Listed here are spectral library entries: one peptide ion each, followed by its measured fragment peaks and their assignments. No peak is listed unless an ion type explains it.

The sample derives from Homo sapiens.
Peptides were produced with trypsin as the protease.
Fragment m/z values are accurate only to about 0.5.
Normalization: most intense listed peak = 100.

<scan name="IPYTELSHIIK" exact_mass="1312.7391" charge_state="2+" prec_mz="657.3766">
<MZ>510.2 528.0 543.4 552.5 592.0 601.0 648.2 710.5 839.4 940.5 1054.4 1055.5 1103.6 1104.6 1167.6</MZ>
<rel_int>7 19 5 12 15 100 19 6 7 16 22 9 17 6 6</rel_int>
<label>"y4" "b9(2+)" "y9-18(2+)" "y9(2+)" "y10-18(2+)" "y10(2+)" "precursor-18(2+)" "y6" "y7" "y8" "b9" "b9 iso1" "y9" "y9 iso1" "b10"</label>
</scan>
Assignment confidence: almost certain

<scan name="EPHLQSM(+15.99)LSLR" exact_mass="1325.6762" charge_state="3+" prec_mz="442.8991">
<MZ>288.2 294.2 318.3 352.6 361.7 375.2 411.2 467.6 488.3 489.3 587.4 674.4 722.4 821.5 822.3</MZ>
<rel_int>9 10 19 9 42 63 68 23 100 23 20 12 5 18 8</rel_int>
<label>"y2" "b5-18(2+)" "y5(2+)" "y6-18(2+)" "y6(2+)" "y3" "b7-18(2+)" "b8-18(2+)" "y4" "y4 iso1" "b5-18" "b6-18" "y6" "b7-18" "b7-18 iso1"</label>
</scan>
Assignment confidence: almost certain

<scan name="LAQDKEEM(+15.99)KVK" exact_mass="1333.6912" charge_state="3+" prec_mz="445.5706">
<MZ>185.1 261.3 378.5 384.5 428.1 502.9 511.9 567.0 576.0 611.5</MZ>
<rel_int>8 4 10 5 4 5 22 57 100 60</rel_int>
<label>"b2" "y4(2+)" "y9-18(3+) or y9-17(3+)" "y9(3+)" "b4" "y8-18(2+)" "y8(2+)" "y9-18(2+)" "y9(2+)" "y10(2+)"</label>
</scan>
Assignment confidence: almost certain

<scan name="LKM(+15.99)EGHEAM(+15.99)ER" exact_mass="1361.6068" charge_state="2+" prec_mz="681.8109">
<MZ>361.3 501.5 522.3 672.7 974.5 975.4</MZ>
<rel_int>19 18 22 100 28 13</rel_int>
<label>"a3" "b4-17" "y4" "precursor-18(2+)" "y8" "y8 iso1"</label>
</scan>
Assignment confidence: almost certain